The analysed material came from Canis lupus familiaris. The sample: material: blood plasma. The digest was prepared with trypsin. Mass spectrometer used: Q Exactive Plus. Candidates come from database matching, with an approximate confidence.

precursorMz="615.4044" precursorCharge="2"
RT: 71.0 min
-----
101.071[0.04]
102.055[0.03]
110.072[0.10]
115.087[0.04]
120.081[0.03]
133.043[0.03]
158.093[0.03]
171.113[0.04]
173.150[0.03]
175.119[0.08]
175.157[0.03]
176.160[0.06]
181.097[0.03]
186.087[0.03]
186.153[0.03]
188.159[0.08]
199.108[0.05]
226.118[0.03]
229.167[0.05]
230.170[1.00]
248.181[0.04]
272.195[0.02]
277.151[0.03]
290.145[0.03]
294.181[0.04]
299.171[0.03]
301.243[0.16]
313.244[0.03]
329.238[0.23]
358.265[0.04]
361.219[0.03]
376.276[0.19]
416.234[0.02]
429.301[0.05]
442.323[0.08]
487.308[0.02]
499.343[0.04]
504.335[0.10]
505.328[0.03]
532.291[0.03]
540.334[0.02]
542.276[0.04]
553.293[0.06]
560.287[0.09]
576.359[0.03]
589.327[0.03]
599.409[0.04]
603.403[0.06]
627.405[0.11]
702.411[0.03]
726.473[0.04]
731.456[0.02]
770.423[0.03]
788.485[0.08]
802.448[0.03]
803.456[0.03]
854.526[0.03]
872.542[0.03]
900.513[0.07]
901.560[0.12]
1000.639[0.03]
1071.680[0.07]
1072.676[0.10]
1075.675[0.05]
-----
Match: [TMT6plex]-VLGQVQK[TMT6plex]
Confidence in the match: 99%
Close rivals: none
Modifications: a TMT 6/10/11-plex tag on the N-terminus and a TMT 6/10/11-plex tag on K7
Calculated mass: 1228.7909 Da
Matched intensity: 56%
Backbone bonds with an ion: 6 of 6
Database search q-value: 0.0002
Observed mass: 1228.794 Da
Residues the ladder does not order: none
Peak labels: 101.071 -> imm. Q, 230.170 -> cleaved tag, 299.171 -> int LGQ, 301.243 -> a1, 329.238 -> b1, 358.265 -> y1-H2O, 376.276 -> y1, 442.323 -> b2, 487.308 -> y2-NH3, 499.343 -> b3, 504.335 -> y2, 599.409 -> a4, 603.403 -> y3, 627.405 -> b4, 726.473 -> b5, 731.456 -> y4, 788.485 -> y5, 854.526 -> b6, 901.560 -> y6